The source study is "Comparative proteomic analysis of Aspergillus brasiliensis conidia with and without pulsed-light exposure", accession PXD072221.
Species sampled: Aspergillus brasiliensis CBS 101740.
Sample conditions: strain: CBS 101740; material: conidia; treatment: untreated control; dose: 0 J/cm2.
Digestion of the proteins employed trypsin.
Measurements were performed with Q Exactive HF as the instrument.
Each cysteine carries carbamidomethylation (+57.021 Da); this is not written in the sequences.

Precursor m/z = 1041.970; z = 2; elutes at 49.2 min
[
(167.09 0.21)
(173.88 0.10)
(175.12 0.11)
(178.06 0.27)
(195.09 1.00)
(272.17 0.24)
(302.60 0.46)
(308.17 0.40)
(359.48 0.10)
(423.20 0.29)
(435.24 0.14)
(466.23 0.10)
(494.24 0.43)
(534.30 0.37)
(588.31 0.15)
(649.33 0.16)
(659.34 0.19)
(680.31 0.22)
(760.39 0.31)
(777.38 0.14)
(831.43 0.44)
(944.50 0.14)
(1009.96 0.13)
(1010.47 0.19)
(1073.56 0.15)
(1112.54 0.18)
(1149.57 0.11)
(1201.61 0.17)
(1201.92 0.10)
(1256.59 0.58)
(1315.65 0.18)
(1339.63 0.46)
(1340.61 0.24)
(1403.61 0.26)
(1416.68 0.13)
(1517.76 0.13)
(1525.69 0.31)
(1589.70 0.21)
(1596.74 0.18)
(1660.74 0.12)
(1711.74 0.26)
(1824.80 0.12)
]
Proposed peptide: GHLDAWM[Oxidation]GSTAYQDVYPR
Estimated probability: 99%
Also possible: none found
Modifications: oxidation on M7 | Chemical formula: C92H131N25O29S | Theoretical neutral mass: 2081.9265 Da | Backbone bonds with an ion: 12 of 17 | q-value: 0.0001 | Neutral mass: 2081.925 Da
Peak labels:
a2+	167.09
y1+	175.12
b2+	195.09
y2+	272.17
b3+	308.17
b4+	423.20
y3+	435.24
b5+	494.24
y4+	534.30
y5+	649.33
b6+	680.31
y9+	1112.54
y11+	1256.59
y12-CH4SO+	1339.63
y12+	1403.61
y13+	1589.70
y14-CH4SO+	1596.74
y14+	1660.74
Likely co-fragmented peptide: LAYGCTTNQEIATAGNELR, 2+, precursor 1041.50. Ions: y5+ 588.31, y6+ 659.34, y7+ 760.39, y8+ 831.43, y10+ 1073.56, y11+ 1201.61, y12+ 1315.65, y14+ 1517.76